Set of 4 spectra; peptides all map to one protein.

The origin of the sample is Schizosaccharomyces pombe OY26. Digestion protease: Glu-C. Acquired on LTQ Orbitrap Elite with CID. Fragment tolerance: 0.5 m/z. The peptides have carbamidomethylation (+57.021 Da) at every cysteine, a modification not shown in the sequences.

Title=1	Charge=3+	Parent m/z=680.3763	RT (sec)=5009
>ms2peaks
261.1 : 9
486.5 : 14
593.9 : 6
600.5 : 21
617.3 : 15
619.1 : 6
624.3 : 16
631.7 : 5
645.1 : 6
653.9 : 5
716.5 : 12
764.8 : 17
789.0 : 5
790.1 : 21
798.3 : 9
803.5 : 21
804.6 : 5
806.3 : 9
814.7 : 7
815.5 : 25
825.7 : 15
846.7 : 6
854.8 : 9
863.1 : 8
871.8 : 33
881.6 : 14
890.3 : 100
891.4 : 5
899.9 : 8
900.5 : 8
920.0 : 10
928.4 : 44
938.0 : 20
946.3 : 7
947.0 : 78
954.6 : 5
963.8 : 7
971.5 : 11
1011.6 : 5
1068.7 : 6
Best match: LAILTKAANDGPASVRAELE [99%]
Fragment assignments:
| m/z | ion |
|---|---|
| 261.1 | y2 |
| 617.3 | y5 |
| 716.5 | y6 |
| 803.5 | y7 |
| 971.5 | y9 |
| 486.5 | y9++ |
| 764.8 | y15++ |
| 871.8 | y17++ |
| 928.4 | y18++ |
| 1011.6 | b10 |
| 1068.7 | b11 |
| 790.1 | b16++ |
| 825.7 | b17++ |
| 890.3 | b18++ |
| 947.0 | b19++ |
| 938.0 | b19-NH3++ or b19-H2O++ |
| 804.6 | y7 13C |

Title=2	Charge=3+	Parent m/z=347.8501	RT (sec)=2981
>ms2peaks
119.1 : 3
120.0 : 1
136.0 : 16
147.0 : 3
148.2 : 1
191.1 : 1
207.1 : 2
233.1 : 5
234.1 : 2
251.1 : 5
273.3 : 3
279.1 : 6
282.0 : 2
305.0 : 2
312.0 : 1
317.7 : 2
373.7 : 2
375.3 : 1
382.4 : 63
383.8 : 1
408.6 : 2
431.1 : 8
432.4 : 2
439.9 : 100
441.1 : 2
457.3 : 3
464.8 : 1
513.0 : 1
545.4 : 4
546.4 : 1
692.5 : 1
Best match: YDAFIRKE [99%]
Fragment assignments:
| m/z | ion |
|---|---|
| 545.4 | y4 |
| 273.3 | y4++ |
| 382.4 | y6++ |
| 439.9 | y7++ |
| 279.1 | b2 |
| 251.1 | a2 |
| 136.0 | immonium Y |
| 546.4 | y4 13C |

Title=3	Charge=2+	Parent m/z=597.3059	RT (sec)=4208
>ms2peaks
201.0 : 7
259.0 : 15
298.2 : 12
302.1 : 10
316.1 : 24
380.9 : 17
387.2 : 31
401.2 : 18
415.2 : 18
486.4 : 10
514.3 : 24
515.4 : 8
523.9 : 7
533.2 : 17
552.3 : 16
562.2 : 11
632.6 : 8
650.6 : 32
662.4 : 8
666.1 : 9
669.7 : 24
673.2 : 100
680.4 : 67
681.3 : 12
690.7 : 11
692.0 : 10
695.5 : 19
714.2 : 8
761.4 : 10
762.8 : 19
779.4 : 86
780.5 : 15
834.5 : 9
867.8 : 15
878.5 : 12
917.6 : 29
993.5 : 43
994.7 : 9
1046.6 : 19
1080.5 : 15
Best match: ISDVVKFQEE [99%]
Fragment assignments:
| m/z | ion |
|---|---|
| 552.3 | y4 |
| 680.4 | y5 |
| 779.4 | y6 |
| 878.5 | y7 |
| 993.5 | y8 |
| 1080.5 | y9 |
| 201.0 | b2 |
| 316.1 | b3 |
| 415.2 | b4 |
| 514.3 | b5 |
| 917.6 | b8 |
| 1046.6 | b9 |
| 523.9 | b9++ |
| 662.4 | y5-H2O |
| 298.2 | b3-H2O |
| 387.2 | a4 or y3-H2O |
| 761.4 | y6-H2O or a7 |
| 515.4 | b5 13C |
| 681.3 | y5 13C |
| 780.5 | y6 13C |

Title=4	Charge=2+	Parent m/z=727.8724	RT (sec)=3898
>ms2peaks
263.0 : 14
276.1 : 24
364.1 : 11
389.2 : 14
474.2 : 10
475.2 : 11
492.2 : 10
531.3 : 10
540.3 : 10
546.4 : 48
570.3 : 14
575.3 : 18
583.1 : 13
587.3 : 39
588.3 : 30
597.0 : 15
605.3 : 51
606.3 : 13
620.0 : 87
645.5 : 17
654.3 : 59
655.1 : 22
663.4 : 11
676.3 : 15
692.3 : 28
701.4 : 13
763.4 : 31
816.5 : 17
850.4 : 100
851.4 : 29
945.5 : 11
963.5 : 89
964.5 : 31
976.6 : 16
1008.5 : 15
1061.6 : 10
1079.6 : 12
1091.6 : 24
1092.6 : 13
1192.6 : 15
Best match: TDFKLSSTKALDE [99%]
Fragment assignments:
| m/z | ion |
|---|---|
| 263.0 | y2 |
| 575.3 | y5 |
| 676.3 | y6 |
| 763.4 | y7 |
| 850.4 | y8 |
| 963.5 | y9 |
| 1091.6 | y10 |
| 546.4 | y10++ |
| 620.0 | y11++ |
| 364.1 | b3 |
| 492.2 | b4 |
| 605.3 | b5 |
| 692.3 | b6 |
| 1008.5 | b9 |
| 1079.6 | b10 |
| 540.3 | b10++ |
| 1192.6 | b11 |
| 597.0 | b11++ |
| 654.3 | b12++ |
| 945.5 | y9-H2O |
| 474.2 | b4-H2O |
| 475.2 | b4-NH3 |
| 587.3 | b5-H2O |
| 1061.6 | b10-H2O |
| 606.3 | b5 13C |
| 851.4 | y8 13C |
| 964.5 | y9 13C |
| 1092.6 | y10 13C |

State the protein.
Probable 5-methyltetrahydropteroyltriglutamate--homocysteine methyltransferase (met26, Q9UT19).

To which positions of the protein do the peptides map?
TDFKLSSTKALDE (138-150), LAILTKAANDGPASVRAELE (364-383), YDAFIRKE (468-475), ISDVVKFQEE (476-485).

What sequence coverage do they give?
The coverage comes to 51 of 764 residues, or 7%.